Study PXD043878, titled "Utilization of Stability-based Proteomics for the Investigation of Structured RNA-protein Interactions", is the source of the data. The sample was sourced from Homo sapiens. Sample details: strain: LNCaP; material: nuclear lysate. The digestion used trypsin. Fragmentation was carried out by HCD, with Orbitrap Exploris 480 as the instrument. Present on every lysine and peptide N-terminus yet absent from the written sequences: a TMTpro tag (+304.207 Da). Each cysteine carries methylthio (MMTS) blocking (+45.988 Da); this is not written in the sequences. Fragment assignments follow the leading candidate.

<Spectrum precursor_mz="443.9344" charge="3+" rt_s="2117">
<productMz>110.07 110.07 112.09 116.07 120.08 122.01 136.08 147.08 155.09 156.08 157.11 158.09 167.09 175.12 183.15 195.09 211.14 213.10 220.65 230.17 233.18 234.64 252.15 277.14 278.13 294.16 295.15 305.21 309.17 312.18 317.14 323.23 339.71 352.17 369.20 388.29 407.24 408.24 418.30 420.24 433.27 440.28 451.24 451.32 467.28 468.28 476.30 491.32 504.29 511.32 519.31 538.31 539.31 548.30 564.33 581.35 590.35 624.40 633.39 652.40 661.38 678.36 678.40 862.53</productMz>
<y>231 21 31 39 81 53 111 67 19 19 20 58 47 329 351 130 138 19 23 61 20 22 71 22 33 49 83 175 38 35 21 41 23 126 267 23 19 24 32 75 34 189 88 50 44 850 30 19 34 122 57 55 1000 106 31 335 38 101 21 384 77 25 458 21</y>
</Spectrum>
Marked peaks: 175.12 -> y1, 312.18 -> y2, 369.20 -> y3, 234.64 -> y4++, 581.35 -> y5, 678.40 -> y6, 339.71 -> y6++, 468.28 -> b1, 539.31 -> b2, 652.40 -> b3, 862.53 -> b5, 157.11 -> y1-H2O, 158.09 -> y1-NH3, 295.15 -> y2-NH3, 352.17 -> y3-NH3, 451.24 -> y4-NH3, 564.33 -> y5-NH3, 661.38 -> y6-NH3, 440.28 -> a1, 511.32 -> a2, 624.40 -> a3, 167.09 -> internal-GH-CO, 183.15 -> internal-LP-CO, 195.09 -> internal-GH, 211.14 -> internal-LP, 294.16 -> internal-VGH, 407.24 -> internal-LVGH, 504.29 -> internal-PLVGH, 110.07 -> Imm-H, 112.09 -> Imm-R-NH3, 136.08 -> Imm-Y, 305.21 -> tag ion
Suggested sequence: YALPLVGHR [confident, 99%]
Intensity explained: 82% | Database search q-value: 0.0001 | Precursor neutral mass: 1328.781 Da